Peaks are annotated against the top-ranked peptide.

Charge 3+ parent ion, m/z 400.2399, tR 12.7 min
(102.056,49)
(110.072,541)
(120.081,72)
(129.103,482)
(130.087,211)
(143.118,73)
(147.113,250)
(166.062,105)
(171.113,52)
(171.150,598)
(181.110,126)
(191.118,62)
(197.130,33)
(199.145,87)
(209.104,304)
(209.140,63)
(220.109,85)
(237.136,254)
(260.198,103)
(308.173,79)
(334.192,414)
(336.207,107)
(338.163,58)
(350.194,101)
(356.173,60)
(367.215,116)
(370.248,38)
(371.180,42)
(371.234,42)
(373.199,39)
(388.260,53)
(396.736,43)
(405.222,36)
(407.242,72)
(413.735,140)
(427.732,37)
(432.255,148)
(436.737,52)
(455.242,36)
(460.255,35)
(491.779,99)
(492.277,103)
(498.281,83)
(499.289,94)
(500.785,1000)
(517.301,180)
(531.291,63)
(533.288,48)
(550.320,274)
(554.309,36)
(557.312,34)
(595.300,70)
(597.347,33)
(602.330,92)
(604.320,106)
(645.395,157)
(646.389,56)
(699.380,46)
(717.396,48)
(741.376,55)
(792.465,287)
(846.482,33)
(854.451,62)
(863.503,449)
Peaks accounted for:
y1 +K 147.113
y2 +L 260.198
y3 +Q 388.260
y4 +E 517.301
y5 +K 645.395
y6 +F 792.465
y6++ 396.736
y7 +A 863.503
y7++ 432.255
y8++ +H 500.785
y8+++ 334.192
y9++ +V 550.320
y9+++ 367.215
b2 +VV 199.145
b3 +H 336.207
b4 +A 407.242
b5 +F 554.309
y1-H2O 129.103
y1-NH3 130.087
y3-H2O 370.248
y3-NH3 371.234
y4-H2O 499.289
y7-NH3 846.482
y8-H2O++ 491.779
a2 171.150
int HA-CO 181.110
int HA 209.104
int VH-CO 209.140
int VH 237.136
int VHA 308.173
int HAF 356.173
int VHAF 455.242
Imm-E 102.056
Imm-H 110.072
Imm-F 120.081
y8-H2O++ isotope 492.277
ID: VVHAFKEQLK
Conf.: secure, 99%
Modifications: none | Molecular formula: C56H91N15O14 | Precursor error: +9.1 ppm | Matched intensity: 80% | Bonds covered: 9 of 9 | Protein match: NAD(P)H-dependent oxidoreductase subunit E (C3Y92_00825, A0A4P6HX88) | Residues: 111-120 | Order taken from the database: none
Another precursor seems to contribute: RAGFTAVVSHR, charge 3, m/z 400.89; its peaks: y4 498.281, b5 533.288, y5 597.347, b6 604.320

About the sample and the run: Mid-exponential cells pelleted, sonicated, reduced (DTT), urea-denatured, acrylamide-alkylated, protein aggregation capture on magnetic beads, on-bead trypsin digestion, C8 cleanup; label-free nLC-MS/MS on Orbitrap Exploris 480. Proteins were digested with trypsin. Recorded with HCD fragmentation (instrument: Orbitrap Exploris 480).